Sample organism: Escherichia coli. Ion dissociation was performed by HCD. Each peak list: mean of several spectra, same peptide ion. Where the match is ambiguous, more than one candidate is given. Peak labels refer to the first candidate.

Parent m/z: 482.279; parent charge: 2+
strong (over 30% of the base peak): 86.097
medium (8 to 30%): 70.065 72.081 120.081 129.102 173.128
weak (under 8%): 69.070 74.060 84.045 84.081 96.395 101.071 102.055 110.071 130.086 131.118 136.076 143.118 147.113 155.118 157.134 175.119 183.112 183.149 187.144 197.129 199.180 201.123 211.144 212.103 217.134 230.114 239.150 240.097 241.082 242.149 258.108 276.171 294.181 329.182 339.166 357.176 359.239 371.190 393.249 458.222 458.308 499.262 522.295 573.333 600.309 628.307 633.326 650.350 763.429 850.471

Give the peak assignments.
147.113 = y1 +K, 294.181 = y2 +F, 393.249 = y3 +V, 522.295 = y4 +E, 650.350 = y5 +Q, 763.429 = y6 +I, 850.471 = y7 +S, 201.123 = b2 +IS, 129.102 = y1-18, 130.086 = y1-17, 276.171 = y2-18, 633.326 = y5-17, 183.112 = b2-18, 173.128 = a2, 230.114 = QE-28 internal, 240.097 = QE-18 internal, 242.149 = IQ internal, 258.108 = QE internal, 329.182 = SIQ internal, 339.166 = QEV-18 internal, 357.176 = QEV internal, 371.190 = IQE internal, 458.222 = SIQE internal, 72.081 = V immonium, 84.045 = E-18 immonium, 84.081 = K-17 immonium, 86.097 = L/I immonium, 101.071 = Q immonium, 102.055 = E immonium, 120.081 = F immonium

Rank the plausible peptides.
* ISIQEVFK 0.99

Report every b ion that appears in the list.
b2.

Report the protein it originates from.
Multidrug resistance protein MdtF (mdtF, P37637), residues 335 to 342.

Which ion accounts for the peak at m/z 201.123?
Assignment for m/z 201.123: b2, i.e. the first 2 residues (IS), charge 1+.

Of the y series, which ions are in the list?
y1, y2, y3, y4, y5, y6 and y7.